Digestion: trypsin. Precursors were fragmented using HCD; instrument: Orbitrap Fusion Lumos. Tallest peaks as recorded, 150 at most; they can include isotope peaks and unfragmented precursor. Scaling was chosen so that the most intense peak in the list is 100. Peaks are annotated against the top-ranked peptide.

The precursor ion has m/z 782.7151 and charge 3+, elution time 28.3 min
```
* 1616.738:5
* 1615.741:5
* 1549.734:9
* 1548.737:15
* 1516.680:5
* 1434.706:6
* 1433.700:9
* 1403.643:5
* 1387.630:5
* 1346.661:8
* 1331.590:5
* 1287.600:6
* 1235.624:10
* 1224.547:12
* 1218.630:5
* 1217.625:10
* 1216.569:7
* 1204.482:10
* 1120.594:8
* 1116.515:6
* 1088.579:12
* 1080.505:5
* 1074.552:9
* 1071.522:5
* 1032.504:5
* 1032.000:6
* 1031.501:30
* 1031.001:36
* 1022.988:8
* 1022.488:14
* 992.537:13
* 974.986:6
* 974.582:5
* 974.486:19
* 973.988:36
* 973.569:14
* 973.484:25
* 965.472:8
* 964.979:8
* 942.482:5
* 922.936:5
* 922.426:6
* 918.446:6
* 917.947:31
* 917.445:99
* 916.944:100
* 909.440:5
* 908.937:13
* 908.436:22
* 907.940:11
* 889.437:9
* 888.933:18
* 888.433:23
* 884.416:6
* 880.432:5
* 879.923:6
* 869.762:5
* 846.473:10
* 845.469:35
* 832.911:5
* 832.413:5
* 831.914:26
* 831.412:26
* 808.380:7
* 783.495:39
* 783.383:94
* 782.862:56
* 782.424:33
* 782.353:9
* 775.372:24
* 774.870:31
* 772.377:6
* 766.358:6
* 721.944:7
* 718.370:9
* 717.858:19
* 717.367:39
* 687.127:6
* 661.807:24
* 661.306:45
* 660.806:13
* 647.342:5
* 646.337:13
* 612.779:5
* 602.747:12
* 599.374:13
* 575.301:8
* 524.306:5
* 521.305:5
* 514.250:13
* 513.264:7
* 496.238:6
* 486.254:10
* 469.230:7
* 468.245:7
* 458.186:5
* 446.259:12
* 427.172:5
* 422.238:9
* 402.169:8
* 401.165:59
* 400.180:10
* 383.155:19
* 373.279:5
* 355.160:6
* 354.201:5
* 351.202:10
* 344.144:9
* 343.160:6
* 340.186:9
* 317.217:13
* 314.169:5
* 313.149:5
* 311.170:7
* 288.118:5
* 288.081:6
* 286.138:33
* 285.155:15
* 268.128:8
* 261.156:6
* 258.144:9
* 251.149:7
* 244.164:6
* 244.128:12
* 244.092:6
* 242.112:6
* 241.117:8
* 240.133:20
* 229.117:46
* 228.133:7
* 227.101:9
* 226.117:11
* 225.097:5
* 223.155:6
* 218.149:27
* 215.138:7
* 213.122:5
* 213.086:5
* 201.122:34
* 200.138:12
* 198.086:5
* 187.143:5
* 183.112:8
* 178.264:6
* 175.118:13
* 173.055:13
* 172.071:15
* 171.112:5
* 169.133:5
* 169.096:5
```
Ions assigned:
  171.112 int LG
  172.071 int GN
  173.055 b2+
  200.138 y2-H2O+
  201.122 y2-NH3+
  218.149 y2+
  228.133 int NL
  229.117 int DL
  244.128 int DK
  258.144 a3+
  268.128 b3-H2O+
  285.155 int LGN
  286.138 b3+
  317.217 y3+
  343.160 int NLD
  344.144 int DLD
  383.155 b4-H2O+
  400.180 int DLGN
  401.165 b4+
  402.169 b4+ M+1
  446.259 y4+
  486.254 a5+
  496.238 b5-H2O+
  514.250 b5+
  575.301 y5+
  646.337 y6+
  647.342 y6+ M+1
  717.367 y7+
  718.370 y7+ M+1
  766.358 y14-NH3++
  774.870 y14++
  775.372 y14++ M+1
  831.412 y15++
  831.914 y15++ M+1
  832.413 y15++ M+2
  832.911 y15++ M+3
  845.469 y8+
  846.473 y8+ M+1
  879.923 y16-NH3++
  880.432 y16-NH3++ M+1
  888.433 y16++
  888.933 y16++ M+1
  889.437 y16++ M+2
  907.940 y17-H2O++
  908.436 y17-NH3++
  908.937 y17-NH3++ M+1
  909.440 y17-NH3++ M+2
  916.944 y17++
  917.445 y17++ M+1
  917.947 y17++ M+2
  918.446 y17++ M+3
  964.979 y18-NH3++
  965.472 y18-NH3++ M+1
  973.484 y18++
  973.569 y9+
  973.988 y18++ M+1
  974.486 y18++ M+2
  974.986 y18++ M+3
  1022.488 y19-NH3++
  1022.988 y19-NH3++ M+1
  1031.001 y19++
  1031.501 y19++ M+1
  1032.000 y19++ M+2
  1032.504 y19++ M+3
  1217.625 y11+
  1218.630 y11+ M+1
  1433.700 y13+
  1434.706 y13+ M+1
  1548.737 y14+
  1549.734 y14+ M+1
Likeliest peptide: GDLDLGNLDSEEDKKAAEEVAK 99%
Molecular formula: C97H160N26O41
Precursor error: +0.0 ppm
Explained intensity: 60%
Order not shown by the fragments: G1-D2, S10-E11, E12-D13, A21-K22